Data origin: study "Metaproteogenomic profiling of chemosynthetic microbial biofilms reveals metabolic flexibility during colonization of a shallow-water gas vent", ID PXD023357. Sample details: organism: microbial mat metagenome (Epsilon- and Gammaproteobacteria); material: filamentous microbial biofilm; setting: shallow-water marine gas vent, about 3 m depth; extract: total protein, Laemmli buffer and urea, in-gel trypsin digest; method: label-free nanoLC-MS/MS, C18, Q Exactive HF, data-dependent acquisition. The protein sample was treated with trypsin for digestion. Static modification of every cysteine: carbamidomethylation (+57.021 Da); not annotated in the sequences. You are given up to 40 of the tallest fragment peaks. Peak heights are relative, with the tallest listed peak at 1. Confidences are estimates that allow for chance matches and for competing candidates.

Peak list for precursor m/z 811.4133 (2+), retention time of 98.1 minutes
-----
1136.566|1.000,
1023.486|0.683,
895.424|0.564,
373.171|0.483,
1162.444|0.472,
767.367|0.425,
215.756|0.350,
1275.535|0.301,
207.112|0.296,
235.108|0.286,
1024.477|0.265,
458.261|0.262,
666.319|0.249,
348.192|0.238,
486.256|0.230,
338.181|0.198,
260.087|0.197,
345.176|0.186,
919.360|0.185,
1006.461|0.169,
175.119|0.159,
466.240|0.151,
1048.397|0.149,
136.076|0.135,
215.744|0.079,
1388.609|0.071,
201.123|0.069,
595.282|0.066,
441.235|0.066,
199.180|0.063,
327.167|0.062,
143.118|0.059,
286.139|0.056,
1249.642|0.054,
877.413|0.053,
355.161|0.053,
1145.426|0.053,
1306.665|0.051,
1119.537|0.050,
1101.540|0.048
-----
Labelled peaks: 136.076 [immonium Y]; 175.119 [y1]; 201.123 [b2]; 260.087 [internal SDG]; 286.139 [internal DGI]; 338.181 [y2]; 345.176 [a4]; 355.161 [b4-H2O]; 373.171 [b4]; 458.261 [a5]; 466.240 [y3]; 486.256 [b5]; 595.282 [y4]; 666.319 [y5]; 767.367 [y6]; 877.413 [y7-H2O]; 895.424 [y7]; 1006.461 [y8-NH3]; 1023.486 [y8]; 1119.537 [y9-NH3]; 1136.566 [y9]; 1249.642 [y10]; 1306.665 [y11]
Possible peptides:
1. ISDGILQQTAEQYR	0.99
Modifications: none
Formula: C69H112N20O25
Theoretical neutral mass: 1620.8107 Da
Backbone bonds with an ion: 12 of 13
Observed mass: 1620.812 Da
Stretches of unproven order: I1-S2
Probable co-eluting peptide: AYLLNECEYEYR/2 at m/z 811.86, with 235.108 [b2]; 348.192 [b3]; 919.360 [y6]; 1048.397 [y7]; 1162.444 [y8]; 1275.535 [y9]; 1388.609 [y10]